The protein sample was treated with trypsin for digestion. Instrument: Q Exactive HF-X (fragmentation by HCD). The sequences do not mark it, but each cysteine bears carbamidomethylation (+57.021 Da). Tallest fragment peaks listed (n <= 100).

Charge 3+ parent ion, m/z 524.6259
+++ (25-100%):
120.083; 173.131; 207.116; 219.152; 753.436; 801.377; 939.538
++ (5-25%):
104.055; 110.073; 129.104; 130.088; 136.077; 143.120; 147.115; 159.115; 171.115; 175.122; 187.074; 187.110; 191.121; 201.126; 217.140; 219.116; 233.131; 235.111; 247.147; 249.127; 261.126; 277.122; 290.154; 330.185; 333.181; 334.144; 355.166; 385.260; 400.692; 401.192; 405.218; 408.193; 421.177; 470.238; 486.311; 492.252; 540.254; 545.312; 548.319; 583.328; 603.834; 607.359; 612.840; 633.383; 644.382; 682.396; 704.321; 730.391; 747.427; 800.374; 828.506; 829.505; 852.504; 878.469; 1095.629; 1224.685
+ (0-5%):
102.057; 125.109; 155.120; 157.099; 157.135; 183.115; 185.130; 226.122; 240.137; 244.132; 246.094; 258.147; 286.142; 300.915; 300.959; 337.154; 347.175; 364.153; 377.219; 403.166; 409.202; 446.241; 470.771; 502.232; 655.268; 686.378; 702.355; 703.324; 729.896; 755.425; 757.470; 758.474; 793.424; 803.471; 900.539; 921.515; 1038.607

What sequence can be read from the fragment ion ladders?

The precursor is at m/z 524.6259, its charge is 3+, and its neutral mass is 1570.856 Da.

Beginning at water plus a proton (19.018), read the y ions from the C-terminus:
y1 147.115: +128.097 = K
y ion 333.181: +186.066 = possibly W, or A + D, or E + G (order not shown)
y ion 470.238: +137.057 = H
y ion 583.328: +113.090 = L/I
y ion 682.396: +99.068 = V
y ion 753.436: +71.040 = A
y ion 852.504: +99.068 = V
y ion 939.538: +87.034 = S
y ion 1038.607: +99.069 = V
y ion 1095.629: +57.022 = G
Gap between the last y ion and the whole peptide (MH+): 476.23 = an unassigned stretch

Putting the steps together: [476.23]GVSVAVLH[186.066]K. This is not a full sequence. I and L are not distinguished.

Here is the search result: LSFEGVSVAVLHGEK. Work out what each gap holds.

476.23: LSFE, 476.227 by calculation
186.066: GE, 186.064 by calculation
The whole peptide comes to 1570.836 Da, against 1570.856 measured.

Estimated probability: 99%
Matched peaks:
147.115	y1 +K
333.181	y3 +GE
470.238	y4 +H
583.328	y5 +L
682.396	y6 +V
753.436	y7 +A
377.219	y7^2
852.504	y8 +V
939.538	y9 +S
1038.607	y10 +V
1095.629	y11 +G
548.319	y11^2
612.840	y12^2 +E
686.378	y13^2 +F
729.896	y14^2 +S
201.126	b2 +LS
129.104	y1-H2O
130.088	y1-NH3
258.147	y2-H2O
603.834	y12-H2O^2
183.115	b2-H2O
330.185	b3-H2O
702.355	b7-H2O
173.131	a2
143.120	internal-VA-CO
157.099	internal-GV
159.115	internal-VS-CO
171.115	internal-VA
187.074	internal-EG
187.110	internal-VS
207.116	internal-SF-CO
226.122	internal-GVS-H2O
235.111	internal-SF
244.132	internal-GVS
249.127	internal-FE-CO
277.122	internal-FE
286.142	internal-EGV
334.144	internal-FEG
364.153	internal-SFE
421.177	internal-SFEG
102.057	imm. E
110.073	imm. H
120.083	imm. F
730.391	y14^2 M+1
Looks chimeric with: FAALVVVGDR (2+, m/z 523.81): y1 175.122, b2 219.116, b3 290.154, y4 446.241, y5 545.312, y6 644.382, b8 757.470, y8 828.506